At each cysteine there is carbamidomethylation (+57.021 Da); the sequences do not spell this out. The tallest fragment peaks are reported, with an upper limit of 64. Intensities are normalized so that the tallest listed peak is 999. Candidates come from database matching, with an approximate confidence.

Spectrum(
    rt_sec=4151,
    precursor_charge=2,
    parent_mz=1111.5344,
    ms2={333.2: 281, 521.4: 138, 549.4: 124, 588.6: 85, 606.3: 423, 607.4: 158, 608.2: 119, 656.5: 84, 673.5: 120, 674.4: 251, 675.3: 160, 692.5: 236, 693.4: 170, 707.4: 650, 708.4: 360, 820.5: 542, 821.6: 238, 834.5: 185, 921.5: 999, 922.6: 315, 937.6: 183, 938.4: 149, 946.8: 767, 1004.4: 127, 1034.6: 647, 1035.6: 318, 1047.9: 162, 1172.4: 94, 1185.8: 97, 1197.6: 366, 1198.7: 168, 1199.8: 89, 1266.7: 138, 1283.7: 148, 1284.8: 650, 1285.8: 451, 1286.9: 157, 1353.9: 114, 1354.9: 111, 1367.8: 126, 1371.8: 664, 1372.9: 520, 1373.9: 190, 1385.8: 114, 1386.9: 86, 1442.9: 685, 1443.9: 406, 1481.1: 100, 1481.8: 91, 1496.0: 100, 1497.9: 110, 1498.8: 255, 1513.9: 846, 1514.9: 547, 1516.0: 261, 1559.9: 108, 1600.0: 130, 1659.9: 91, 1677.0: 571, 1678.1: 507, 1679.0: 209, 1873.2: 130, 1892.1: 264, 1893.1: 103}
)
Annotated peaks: y2 +WK 333.2, y4 +SE 549.4, y5 +G 606.3, y6 +T 707.4, y7 +L 820.5, y8 +T 921.5, y9 +L 1034.6, y10 +Y 1197.6, y11 +S 1284.8, y12 +S 1371.8, y13 +A 1442.9, y14 +A 1513.9, y15 +Y 1677.0, y17 +SK 1892.1, y17^2 946.8, y18^2 +N[Deamidated] 1004.4, y19^2 +S 1047.9, y11-H2O 1266.7, y15-NH3 1659.9, b6-NH3 692.5, b8-NH3 834.5, b12-H2O 1283.7, b13-NH3 1385.8, b14-H2O 1497.9, b14-NH3 1498.8, b15-NH3 1600.0, y5 iso1 607.4, y6 iso1 708.4, y7 iso1 821.6, y8 iso1 922.6, y9 iso1 1035.6, y10 iso1 1198.7, y11 iso1 1285.8, y12 iso1 1372.9, b13-NH3 iso1 1386.9, y13 iso1 1443.9, y14 iso1 1514.9, y15 iso1 1678.1, y17 iso1 1893.1
ID: QSN[Deamidated]SKYAASSYLTLTGSEWK
Match confidence: high
Modifications: deamidation on N3
Theoretical neutral mass: 2221.0539 Da
Order taken from the database: S4-K5, S17-E18, W19-K20

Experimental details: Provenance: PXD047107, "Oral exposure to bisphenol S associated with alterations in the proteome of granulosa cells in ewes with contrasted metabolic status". This sample is of Ovis aries origin. Sample conditions: strain: Ile-de-France; material: granulosa cells from preovulatory follicles; fraction: gel band 3. The digestion used trypsin. The instrument in this experiment was LTQ Orbitrap Velos. Fragment masses are of low resolution, good to about 0.5 m/z.